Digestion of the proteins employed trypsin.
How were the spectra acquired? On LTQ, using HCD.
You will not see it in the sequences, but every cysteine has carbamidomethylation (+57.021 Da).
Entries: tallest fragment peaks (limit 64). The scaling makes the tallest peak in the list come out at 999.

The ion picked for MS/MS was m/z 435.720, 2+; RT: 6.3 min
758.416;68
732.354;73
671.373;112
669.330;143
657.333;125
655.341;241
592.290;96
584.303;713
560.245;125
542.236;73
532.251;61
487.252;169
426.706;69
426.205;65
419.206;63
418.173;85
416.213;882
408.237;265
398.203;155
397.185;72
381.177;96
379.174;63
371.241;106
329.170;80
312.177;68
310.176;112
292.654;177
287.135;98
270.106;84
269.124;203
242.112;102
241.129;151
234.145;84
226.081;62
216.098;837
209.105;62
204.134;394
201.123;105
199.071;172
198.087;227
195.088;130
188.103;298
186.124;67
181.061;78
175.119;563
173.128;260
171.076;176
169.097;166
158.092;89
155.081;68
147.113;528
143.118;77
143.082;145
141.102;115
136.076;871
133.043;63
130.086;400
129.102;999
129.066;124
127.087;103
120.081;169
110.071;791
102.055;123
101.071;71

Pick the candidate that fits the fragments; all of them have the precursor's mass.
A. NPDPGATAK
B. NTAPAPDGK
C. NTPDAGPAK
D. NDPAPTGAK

Choose B, NTAPAPDGK. Matching the b and y ions to the spectrum gives 1 for A, 9 for B, 3 for C and 1 for D.

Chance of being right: 99%
Peak identities:
y1	147.113
y2	204.134
y4	416.213
y5	487.252
y6	584.303
y6++	292.654
y7	655.341
b2	216.098
b3	287.135
y1-H2O	129.102
y1-NH3	130.086
y2-H2O	186.124
y4-H2O	398.203
b2-H2O	198.087
b2-NH3	199.071
b3-H2O	269.124
b3-NH3	270.106
a2	188.103
internal AP-CO	141.102
internal AP	169.097
internal PAPD	381.177